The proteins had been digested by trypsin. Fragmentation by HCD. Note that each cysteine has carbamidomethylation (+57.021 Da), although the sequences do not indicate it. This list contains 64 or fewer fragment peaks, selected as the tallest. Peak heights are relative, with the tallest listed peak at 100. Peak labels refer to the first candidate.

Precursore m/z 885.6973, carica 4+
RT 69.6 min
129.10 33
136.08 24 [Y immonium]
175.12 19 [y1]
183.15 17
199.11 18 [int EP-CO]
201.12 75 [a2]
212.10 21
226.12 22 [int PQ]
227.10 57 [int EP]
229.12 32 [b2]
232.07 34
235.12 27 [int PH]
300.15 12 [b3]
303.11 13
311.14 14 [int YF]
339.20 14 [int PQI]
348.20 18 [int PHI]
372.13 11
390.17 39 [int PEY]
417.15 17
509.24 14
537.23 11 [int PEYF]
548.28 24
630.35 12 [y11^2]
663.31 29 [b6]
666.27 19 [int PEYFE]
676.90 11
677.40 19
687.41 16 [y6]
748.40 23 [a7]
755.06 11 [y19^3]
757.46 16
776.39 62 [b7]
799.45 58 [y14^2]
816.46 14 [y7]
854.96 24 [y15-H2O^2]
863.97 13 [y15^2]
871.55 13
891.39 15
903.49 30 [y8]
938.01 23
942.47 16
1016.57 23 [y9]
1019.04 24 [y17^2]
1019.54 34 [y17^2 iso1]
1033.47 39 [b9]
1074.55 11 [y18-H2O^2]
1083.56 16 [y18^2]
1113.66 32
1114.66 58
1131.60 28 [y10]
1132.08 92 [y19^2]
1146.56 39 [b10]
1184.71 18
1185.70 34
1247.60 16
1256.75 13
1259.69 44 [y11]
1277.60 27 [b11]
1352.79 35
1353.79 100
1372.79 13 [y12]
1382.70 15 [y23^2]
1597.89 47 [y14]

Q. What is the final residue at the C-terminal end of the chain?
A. Arginine, symbol R.

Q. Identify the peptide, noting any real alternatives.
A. DIAEPHIPCLMPEYFEPQIKDISEAALKER, probability 99%